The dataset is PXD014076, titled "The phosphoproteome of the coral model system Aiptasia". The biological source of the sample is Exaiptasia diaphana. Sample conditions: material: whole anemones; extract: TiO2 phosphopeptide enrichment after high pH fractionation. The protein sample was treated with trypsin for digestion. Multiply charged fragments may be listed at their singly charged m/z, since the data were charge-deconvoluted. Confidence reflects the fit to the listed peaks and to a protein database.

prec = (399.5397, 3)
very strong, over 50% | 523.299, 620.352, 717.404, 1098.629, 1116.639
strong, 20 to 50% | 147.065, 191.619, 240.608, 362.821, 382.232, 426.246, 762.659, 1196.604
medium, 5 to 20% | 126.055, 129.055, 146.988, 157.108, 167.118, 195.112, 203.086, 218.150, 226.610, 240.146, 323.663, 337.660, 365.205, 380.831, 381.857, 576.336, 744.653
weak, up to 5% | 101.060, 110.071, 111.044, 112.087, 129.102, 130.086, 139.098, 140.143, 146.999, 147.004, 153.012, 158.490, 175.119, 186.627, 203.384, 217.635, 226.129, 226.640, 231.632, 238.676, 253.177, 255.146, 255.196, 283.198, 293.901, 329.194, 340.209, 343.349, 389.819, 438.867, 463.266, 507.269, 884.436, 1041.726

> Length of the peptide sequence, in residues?
Residue count: 10.

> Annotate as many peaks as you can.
{"y1 +R": 175.119, "y3 +GP": 329.194, "y4 +P": 426.246, "y5 +P": 523.299, "y6 +P": 620.352, "y7 +P": 717.404, "b2++ +RR": 157.108, "b3++ +S(ph)": 240.608, "b5++ +PP": 337.660, "y2-NH3": 255.146, "b3-H3PO4": 382.232, "b3-H3PO4++": 191.619, "b4-H3PO4++": 240.146, "b5-H3PO4": 576.336, "p": 1196.604, "internal PP-CO": 167.118, "internal PP": 195.112, "Imm-R-NH3": 112.087}

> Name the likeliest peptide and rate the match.
RRS(ph)PPPPGPR
P(correct): 99%
Other possibilities: nothing close

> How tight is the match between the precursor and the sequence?
m/z calculated: 399.5398. Resulting error: -0.2 ppm.

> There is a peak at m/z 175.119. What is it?
m/z 175.119 is labelled y1, which refers to the last residue (R), charge 1+.